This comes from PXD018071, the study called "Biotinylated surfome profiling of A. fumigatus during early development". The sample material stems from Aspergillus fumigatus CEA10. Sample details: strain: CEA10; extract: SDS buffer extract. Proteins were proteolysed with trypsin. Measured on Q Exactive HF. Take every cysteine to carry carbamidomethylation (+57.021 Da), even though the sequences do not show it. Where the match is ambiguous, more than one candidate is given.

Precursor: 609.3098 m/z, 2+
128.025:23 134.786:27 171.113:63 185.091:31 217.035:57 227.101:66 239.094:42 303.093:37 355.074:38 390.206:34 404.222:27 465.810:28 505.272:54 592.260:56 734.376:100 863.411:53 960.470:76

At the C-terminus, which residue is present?
That is arginine (R).

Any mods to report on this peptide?
Modifications to report: none.

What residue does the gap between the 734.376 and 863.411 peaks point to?
The separation is 129.035, consistent with glutamate (E) at residue mass 129.043.

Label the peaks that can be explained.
{"404.222": "y4", "505.272": "y5 +T", "734.376": "y7 +TQ", "863.411": "y8 +E", "960.470": "y9 +P", "171.113": "b2 +LG", "185.091": "int. SP", "227.101": "int. PE"}

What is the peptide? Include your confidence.
LGSPETQTAGTR (prob. 0.99)

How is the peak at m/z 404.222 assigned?
The ion observed at m/z 404.222 is y4. It represents the last 4 residues (AGTR), charge 1+.

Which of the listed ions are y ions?
y4, y5, y7, y8 and y9.

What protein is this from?
asparagine--tRNA ligase (KXV57_008297, A0A229WI04), residues 140 to 151.

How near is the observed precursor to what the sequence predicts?
theoretical_mz=609.3097; error=+0.2 ppm.